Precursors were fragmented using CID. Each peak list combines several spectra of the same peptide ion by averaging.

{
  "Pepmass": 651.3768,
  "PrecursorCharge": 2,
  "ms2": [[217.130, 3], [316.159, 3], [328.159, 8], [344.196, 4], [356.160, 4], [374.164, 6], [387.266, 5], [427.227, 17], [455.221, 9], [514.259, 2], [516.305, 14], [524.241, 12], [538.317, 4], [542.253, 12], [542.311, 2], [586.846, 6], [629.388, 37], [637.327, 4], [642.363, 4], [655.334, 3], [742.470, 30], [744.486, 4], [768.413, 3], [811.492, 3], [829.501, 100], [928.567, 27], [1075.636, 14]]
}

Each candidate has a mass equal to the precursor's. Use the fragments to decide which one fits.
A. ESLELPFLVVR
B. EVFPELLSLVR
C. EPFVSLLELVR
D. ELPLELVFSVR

Chosen: C (EPFVSLLELVR). The b and y ions that match come to 1 for A, 3 for B, 10 for C and 1 for D.

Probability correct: 99%
Interpreted peaks:
ion	m/z
internal-PFV	344.20
b3	374.16
y3	387.27
b4-H2O	455.22
y4	516.31
y9^2+	538.32
b5-H2O	542.25
y10^2+	586.85
y5	629.39
precursor-H2O^2+	642.36
b6-H2O	655.33
y6	742.47
b7-H2O	768.41
y7-H2O	811.49
y7	829.50
y8	928.57
y9	1075.64